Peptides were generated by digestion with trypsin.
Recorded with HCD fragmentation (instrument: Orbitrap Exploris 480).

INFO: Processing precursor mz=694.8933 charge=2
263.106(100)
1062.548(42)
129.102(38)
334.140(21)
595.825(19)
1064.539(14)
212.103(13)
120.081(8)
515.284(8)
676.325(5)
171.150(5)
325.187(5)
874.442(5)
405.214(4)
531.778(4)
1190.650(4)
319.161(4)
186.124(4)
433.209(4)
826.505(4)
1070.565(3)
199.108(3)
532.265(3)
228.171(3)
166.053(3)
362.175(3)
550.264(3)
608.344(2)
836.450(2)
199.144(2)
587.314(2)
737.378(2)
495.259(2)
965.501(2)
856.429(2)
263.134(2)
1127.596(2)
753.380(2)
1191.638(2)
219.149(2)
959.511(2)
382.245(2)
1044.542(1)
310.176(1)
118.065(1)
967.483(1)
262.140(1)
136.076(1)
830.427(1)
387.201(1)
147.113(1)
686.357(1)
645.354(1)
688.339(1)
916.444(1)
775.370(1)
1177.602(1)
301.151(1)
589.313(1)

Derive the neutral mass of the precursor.
Evaluating 2 × (m/z − 1.00728) gives 1387.772 Da.

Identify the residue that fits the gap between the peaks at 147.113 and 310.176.
The peaks are 163.063 apart, matching tyrosine (Y) with residue mass 163.063.

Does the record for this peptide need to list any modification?
No modifications to list.

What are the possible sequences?
VVKPEVELGQYK (99%)

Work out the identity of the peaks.
129.102 is y1-H2O | 136.076 is immonium Y | 147.113 is y1 | 171.150 is a2 | 199.144 is b2 | 310.176 is y2 | 495.259 is y4 | 531.778 is y9++ | 587.314 is y10-NH3++ | 595.825 is y10++ | 608.344 is y5 | 645.354 is y11++ | 737.378 is y6 | 836.450 is y7 | 965.501 is y8 | 1044.542 is y9-H2O | 1062.548 is y9 | 1190.650 is y10

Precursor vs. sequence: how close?
The computed m/z is 694.8928; the error is therefore +0.7 ppm.

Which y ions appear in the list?
y1, y2, y4, y5, y6, y7, y8, y9, y10 and y11.

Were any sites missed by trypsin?
Zero.

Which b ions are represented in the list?
b2.